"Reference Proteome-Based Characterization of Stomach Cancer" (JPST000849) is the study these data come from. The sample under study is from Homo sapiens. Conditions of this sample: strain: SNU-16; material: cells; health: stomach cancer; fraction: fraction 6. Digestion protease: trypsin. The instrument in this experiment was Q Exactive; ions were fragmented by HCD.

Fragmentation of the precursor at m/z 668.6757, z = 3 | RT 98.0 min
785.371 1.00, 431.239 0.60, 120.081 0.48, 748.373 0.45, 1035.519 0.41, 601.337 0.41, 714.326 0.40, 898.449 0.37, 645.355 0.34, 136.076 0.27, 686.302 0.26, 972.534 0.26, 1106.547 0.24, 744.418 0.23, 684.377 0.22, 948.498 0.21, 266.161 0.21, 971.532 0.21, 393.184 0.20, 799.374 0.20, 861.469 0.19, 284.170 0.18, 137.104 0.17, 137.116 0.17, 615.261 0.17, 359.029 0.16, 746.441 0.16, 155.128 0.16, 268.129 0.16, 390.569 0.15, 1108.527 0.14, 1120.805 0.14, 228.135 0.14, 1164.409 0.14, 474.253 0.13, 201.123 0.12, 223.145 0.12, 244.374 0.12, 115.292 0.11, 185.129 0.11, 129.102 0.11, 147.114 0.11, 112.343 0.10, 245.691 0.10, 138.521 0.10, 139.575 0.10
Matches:
* VPSTEAEALASSLM(ox)GLFEK(+8) | secure, 99%
Error: +2.0 ppm | Share of listed intensity explained: 60% | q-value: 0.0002 | Species: Homo sapiens | Order taken from the database: V1-E7, G15-L16
Labelled peaks:
imm F: 120.081
y1-H2O: 137.116
y1: 155.128
AL internal: 185.129
SL internal: 201.123
y2-H2O: 266.161
y2: 284.170
y3: 431.239
y5: 601.337
PSTEAE internal: 615.261
y6-CH4SO: 684.377
b7: 714.326
y6: 748.373
b8: 785.371
y7: 861.469
b9: 898.449
y8: 948.498
y9-CH4SO: 971.532
y9: 1035.519
y10: 1106.547